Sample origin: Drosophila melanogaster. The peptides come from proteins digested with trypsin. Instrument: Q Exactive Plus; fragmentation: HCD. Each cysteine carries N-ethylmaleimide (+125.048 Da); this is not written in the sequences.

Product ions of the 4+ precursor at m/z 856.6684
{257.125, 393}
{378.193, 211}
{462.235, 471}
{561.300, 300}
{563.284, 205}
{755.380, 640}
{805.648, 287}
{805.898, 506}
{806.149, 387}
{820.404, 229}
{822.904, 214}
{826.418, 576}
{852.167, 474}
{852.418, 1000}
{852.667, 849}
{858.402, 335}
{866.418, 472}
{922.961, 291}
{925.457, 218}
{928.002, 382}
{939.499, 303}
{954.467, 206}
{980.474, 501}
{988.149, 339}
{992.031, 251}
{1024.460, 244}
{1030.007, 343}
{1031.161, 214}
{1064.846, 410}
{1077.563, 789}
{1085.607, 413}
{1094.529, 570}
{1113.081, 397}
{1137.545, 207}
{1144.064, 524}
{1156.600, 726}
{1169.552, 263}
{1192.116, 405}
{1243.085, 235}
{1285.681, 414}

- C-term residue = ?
  Arginine [R].

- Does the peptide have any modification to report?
  No, there is none to report.

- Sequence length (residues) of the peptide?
  The peptide has 32 residues.

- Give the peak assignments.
  852.418 precursor-NH3(4+); 852.667 precursor-NH3(4+)+i; 755.380 y7; 826.418 y8; 1094.529 y20(2+); 1144.064 y21(2+); 805.898 y30(4+)+i; 980.474 y18(2+); 852.167 precursor-H2O(4+); 866.418 y16(2+); 462.235 b4; 1064.846 b30(3+); 806.149 y30(4+)+2i; 1030.007 y19(2+); 988.149 y28(3+); 939.499 y9; 561.300 y5; 922.961 y17(2+); 805.648 y30(4+); 1169.552 b22(2+); 1024.460 b10; 1243.085 b23(2+); 925.457 y26(3+); 822.904 y15(2+); 1031.161 y29(3+); 378.193 y7(2+); 1137.545 b11; 563.284 b5

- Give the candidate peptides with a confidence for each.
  {"FGKETSSGETIVEVDLSKEDDAFLAGHTIDGR": 0.99}